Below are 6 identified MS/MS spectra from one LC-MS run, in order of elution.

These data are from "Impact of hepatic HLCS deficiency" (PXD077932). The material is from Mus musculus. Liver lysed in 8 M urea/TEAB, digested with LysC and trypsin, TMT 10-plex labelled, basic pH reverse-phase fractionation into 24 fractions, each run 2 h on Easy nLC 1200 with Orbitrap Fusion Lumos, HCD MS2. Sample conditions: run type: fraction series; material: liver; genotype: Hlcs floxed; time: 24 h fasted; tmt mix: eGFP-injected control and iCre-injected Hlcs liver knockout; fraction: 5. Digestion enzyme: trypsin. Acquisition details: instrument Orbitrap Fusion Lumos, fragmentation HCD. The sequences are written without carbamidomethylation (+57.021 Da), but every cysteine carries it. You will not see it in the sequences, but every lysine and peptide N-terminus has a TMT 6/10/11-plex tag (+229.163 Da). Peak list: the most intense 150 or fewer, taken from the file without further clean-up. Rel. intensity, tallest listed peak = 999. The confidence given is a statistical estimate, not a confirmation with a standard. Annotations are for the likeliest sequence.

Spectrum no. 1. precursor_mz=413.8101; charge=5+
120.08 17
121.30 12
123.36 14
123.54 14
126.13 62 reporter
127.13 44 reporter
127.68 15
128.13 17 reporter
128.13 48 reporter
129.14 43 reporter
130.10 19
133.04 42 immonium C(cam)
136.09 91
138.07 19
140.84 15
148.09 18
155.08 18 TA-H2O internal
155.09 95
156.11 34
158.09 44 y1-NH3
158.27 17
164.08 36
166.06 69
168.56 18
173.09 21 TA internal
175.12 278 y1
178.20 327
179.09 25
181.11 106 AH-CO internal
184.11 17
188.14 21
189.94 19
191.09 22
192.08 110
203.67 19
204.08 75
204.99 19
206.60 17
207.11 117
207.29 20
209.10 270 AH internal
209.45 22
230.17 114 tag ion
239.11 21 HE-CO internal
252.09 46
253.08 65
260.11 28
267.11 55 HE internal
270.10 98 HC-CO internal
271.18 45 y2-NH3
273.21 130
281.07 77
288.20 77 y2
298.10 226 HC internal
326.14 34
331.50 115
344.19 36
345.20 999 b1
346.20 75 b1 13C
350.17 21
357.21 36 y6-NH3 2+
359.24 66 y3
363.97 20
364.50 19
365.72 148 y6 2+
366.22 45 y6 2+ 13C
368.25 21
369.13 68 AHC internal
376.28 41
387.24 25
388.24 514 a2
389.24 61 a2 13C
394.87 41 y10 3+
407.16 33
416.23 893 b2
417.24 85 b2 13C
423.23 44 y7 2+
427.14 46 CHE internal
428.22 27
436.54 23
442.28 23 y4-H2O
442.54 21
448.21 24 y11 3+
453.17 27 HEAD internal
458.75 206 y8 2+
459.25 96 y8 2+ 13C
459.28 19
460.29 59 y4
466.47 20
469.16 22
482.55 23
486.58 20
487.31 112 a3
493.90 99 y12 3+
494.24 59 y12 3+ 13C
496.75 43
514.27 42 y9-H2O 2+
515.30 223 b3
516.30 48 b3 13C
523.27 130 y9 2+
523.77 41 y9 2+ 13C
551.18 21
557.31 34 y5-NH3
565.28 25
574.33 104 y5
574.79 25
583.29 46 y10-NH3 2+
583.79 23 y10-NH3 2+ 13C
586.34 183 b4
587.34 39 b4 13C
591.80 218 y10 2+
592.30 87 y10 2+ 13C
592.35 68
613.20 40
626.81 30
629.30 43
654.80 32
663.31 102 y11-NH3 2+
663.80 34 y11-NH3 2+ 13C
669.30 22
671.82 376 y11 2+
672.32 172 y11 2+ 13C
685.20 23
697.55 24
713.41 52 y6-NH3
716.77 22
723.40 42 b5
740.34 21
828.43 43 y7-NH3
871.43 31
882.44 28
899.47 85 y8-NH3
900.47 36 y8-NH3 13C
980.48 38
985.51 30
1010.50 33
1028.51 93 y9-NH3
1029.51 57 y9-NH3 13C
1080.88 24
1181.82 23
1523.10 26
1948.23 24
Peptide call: DAVAHCHEADRNTALR
P(correct): 99%
Precursor error: +0.9 ppm

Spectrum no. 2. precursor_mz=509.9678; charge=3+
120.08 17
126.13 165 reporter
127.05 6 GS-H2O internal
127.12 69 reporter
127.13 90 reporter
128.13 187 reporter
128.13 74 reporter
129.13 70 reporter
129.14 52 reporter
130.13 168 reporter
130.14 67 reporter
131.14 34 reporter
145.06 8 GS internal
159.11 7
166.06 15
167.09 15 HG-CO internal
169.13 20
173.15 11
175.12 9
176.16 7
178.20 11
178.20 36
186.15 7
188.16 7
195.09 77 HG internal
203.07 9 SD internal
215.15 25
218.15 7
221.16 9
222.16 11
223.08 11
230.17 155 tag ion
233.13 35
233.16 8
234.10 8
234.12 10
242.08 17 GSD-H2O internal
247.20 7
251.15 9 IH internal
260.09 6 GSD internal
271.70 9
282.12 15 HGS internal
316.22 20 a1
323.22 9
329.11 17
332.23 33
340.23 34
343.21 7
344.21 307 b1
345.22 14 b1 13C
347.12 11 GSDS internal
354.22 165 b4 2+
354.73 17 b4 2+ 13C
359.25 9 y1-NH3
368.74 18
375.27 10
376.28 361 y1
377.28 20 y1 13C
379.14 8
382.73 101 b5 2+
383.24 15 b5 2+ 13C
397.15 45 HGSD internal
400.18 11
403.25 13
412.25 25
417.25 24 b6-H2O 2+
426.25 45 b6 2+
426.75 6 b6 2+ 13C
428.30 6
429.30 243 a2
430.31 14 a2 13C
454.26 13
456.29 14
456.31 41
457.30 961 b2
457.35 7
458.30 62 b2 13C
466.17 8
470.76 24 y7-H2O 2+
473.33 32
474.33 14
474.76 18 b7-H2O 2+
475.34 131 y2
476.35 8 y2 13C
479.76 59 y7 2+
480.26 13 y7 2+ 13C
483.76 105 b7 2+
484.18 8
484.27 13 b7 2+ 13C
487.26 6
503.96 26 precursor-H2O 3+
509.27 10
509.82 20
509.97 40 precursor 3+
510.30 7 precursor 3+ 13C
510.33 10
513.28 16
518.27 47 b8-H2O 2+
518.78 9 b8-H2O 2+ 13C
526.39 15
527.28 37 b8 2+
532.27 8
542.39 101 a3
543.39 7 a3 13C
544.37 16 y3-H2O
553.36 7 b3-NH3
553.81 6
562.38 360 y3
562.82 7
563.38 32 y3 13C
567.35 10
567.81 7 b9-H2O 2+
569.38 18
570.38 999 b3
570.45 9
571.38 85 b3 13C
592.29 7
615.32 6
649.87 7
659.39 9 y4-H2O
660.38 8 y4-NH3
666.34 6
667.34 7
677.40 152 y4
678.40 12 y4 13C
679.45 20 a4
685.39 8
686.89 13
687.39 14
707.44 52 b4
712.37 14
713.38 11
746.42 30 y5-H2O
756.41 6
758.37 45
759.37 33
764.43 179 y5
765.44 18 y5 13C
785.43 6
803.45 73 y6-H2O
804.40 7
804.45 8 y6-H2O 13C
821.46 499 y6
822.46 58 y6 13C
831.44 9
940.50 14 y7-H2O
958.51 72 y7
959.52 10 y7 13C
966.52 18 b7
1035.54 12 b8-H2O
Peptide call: NIIHGSDSVK
P(correct): 99%
Precursor error: -0.4 ppm

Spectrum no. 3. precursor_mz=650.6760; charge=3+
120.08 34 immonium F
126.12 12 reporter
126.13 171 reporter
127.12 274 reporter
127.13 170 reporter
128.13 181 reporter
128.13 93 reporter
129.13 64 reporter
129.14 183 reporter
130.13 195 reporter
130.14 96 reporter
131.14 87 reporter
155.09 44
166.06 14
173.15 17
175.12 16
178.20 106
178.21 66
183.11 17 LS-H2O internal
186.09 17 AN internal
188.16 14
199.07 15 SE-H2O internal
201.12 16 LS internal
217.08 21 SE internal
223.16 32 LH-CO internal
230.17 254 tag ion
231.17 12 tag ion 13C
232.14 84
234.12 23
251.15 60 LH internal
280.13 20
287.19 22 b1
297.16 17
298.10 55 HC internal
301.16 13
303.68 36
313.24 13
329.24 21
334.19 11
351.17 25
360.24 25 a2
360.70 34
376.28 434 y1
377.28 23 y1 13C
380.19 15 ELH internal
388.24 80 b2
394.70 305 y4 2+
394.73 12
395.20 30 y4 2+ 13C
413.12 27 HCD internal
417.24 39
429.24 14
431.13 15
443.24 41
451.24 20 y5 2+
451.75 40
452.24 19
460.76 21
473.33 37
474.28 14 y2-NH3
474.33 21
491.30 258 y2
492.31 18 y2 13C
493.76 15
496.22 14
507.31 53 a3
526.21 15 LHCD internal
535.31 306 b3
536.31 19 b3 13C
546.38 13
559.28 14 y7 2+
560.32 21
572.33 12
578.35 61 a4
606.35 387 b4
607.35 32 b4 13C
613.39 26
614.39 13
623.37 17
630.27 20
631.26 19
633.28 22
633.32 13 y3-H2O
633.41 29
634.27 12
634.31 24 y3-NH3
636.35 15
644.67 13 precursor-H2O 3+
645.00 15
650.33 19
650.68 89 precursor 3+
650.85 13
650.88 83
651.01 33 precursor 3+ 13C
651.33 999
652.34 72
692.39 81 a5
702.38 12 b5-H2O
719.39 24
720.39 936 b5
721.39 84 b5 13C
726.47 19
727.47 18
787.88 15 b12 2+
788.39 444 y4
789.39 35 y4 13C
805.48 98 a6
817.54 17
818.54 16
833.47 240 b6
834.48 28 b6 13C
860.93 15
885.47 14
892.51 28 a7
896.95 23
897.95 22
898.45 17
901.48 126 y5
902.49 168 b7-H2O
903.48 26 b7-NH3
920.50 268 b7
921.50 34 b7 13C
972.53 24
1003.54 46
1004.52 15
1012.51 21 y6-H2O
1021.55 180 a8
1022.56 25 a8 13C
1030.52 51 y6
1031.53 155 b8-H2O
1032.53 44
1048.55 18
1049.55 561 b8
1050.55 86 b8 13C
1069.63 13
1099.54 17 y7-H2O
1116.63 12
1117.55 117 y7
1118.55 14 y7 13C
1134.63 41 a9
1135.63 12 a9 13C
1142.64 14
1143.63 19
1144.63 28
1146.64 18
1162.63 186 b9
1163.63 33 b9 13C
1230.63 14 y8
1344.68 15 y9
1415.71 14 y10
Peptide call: GTFANLSELHCDK
P(correct): 99%
Precursor error: -1.1 ppm

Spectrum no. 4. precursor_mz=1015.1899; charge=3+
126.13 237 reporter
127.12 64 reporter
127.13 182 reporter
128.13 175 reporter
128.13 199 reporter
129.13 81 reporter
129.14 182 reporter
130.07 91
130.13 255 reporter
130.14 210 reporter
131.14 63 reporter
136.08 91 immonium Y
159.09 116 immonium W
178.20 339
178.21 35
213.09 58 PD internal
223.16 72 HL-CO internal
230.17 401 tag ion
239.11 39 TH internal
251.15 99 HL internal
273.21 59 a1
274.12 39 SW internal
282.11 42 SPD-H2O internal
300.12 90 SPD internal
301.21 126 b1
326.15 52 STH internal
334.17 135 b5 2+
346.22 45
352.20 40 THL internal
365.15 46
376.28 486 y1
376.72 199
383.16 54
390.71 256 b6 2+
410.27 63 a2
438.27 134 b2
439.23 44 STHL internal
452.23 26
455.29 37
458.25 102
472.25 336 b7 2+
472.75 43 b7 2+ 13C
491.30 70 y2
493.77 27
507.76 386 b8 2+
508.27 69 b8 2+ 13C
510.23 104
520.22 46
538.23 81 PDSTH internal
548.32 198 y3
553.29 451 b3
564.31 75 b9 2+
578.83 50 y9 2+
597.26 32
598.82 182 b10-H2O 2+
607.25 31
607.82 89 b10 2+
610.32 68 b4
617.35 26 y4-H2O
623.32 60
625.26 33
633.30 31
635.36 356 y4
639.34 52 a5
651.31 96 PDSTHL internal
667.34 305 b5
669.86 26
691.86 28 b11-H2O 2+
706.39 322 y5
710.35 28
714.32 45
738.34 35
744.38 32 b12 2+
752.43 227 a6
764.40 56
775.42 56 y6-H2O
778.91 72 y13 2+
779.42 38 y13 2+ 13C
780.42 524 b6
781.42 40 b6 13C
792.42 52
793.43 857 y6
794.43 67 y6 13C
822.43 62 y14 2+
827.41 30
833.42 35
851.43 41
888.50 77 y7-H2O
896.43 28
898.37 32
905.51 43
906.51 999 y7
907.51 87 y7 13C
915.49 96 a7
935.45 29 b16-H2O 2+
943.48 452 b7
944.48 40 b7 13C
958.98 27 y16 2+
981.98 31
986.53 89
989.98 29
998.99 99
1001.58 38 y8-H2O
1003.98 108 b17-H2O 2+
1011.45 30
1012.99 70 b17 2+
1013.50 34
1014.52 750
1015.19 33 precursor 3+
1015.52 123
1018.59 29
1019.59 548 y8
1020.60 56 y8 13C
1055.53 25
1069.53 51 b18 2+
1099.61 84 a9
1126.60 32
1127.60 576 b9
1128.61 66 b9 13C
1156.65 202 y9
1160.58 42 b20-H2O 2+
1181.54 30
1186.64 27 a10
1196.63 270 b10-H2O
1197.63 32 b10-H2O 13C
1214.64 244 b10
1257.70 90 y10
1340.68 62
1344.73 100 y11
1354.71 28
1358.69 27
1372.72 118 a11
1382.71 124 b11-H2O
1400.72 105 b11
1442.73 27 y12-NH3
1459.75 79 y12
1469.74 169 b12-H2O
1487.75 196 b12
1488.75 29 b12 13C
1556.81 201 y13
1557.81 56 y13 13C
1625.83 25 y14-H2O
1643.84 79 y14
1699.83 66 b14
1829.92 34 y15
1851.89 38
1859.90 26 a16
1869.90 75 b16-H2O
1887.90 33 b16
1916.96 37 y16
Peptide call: AHDGGIYAISWSPDSTHLLSASGDK
P(correct): 99%
Precursor error: +0.9 ppm

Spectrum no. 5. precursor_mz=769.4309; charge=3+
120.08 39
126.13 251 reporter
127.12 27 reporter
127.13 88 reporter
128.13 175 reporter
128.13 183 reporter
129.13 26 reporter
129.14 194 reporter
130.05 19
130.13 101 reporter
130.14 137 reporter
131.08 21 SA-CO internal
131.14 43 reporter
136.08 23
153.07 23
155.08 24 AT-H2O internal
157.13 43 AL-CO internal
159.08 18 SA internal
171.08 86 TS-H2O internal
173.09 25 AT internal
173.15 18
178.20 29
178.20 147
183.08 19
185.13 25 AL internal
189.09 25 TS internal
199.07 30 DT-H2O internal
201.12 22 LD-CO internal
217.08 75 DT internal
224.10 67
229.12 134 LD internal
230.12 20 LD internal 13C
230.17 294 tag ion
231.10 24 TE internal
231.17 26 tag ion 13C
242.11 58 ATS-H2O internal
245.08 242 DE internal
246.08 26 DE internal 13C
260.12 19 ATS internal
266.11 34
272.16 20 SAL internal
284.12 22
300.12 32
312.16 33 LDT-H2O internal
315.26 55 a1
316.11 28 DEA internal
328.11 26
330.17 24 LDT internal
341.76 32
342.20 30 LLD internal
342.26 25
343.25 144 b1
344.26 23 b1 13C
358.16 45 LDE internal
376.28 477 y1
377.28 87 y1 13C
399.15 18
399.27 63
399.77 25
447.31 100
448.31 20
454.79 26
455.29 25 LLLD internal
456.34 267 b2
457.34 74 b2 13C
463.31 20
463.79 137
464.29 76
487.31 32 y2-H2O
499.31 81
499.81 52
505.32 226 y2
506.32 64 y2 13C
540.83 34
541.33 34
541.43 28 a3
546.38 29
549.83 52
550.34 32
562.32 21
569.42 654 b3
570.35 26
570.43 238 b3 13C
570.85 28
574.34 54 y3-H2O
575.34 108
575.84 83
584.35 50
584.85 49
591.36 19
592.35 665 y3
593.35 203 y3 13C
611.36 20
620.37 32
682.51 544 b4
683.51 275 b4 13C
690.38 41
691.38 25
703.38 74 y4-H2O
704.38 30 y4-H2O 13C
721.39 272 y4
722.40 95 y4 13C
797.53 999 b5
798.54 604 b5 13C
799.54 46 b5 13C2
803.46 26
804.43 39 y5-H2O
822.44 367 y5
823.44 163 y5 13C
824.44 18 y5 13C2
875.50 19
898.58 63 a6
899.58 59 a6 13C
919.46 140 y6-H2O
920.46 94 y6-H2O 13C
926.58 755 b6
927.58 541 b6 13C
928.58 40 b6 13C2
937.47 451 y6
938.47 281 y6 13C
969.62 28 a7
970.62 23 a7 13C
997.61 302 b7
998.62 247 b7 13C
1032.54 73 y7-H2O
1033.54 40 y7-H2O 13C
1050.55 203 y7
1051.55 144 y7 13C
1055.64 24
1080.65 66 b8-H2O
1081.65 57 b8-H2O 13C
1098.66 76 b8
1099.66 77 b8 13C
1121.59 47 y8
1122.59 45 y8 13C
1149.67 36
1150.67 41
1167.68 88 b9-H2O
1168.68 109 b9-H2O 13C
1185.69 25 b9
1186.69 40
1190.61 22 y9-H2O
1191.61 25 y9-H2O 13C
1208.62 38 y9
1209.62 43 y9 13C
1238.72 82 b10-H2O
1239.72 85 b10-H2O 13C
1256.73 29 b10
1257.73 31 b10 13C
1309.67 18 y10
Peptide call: ILLLDEATSALDTESEK
P(correct): 99%
Precursor error: +1.7 ppm

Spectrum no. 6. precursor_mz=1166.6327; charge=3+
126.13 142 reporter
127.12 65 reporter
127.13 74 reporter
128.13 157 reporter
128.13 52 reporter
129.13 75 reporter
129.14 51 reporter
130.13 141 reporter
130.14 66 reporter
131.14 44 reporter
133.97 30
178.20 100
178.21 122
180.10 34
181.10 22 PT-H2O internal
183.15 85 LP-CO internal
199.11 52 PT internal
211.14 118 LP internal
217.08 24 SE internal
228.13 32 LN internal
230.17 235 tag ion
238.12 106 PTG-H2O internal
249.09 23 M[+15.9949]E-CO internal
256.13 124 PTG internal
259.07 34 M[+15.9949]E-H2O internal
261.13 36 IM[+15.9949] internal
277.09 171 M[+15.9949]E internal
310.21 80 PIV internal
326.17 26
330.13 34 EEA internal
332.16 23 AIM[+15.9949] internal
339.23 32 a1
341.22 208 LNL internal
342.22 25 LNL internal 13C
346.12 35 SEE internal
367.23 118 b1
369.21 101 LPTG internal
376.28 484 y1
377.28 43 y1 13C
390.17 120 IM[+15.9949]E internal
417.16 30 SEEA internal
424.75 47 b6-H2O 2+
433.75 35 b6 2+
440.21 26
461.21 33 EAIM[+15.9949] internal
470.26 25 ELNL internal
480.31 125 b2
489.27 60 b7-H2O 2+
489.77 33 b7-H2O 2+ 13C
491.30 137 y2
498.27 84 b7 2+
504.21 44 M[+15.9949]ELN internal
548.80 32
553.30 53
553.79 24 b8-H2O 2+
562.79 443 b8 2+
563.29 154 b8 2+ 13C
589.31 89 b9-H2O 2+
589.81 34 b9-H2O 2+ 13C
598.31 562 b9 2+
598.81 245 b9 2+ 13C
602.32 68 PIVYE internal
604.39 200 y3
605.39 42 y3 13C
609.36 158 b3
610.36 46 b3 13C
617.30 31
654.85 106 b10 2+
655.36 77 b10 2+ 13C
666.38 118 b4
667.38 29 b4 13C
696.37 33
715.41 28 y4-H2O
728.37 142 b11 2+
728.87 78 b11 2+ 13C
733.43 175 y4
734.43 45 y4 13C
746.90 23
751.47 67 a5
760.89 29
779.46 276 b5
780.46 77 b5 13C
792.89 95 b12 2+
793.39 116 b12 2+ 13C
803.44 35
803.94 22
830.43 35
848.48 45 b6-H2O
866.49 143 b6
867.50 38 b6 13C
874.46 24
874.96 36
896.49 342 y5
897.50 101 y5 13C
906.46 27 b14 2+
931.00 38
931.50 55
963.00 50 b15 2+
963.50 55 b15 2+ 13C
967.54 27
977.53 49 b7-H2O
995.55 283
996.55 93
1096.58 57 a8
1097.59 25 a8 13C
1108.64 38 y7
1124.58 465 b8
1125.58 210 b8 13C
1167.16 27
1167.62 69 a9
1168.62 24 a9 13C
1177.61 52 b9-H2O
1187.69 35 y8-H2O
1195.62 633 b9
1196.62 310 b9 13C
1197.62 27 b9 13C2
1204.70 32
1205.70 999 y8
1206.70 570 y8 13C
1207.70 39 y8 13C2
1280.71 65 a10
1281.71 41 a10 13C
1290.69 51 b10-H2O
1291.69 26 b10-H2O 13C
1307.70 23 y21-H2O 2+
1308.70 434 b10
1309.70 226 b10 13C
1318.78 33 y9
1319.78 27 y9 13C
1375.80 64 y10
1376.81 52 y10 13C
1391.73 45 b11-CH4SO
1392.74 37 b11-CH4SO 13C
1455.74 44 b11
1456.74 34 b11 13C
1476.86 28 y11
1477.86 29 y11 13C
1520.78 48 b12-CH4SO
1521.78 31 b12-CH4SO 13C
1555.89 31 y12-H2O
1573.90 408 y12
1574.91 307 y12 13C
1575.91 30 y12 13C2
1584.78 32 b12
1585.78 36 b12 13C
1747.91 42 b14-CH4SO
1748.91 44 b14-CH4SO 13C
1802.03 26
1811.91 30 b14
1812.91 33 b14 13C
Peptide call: HLEGLSEEAIM[+15.9949]ELNLPTGIPIVYELDK
P(correct): 99%
Precursor error: -0.5 ppm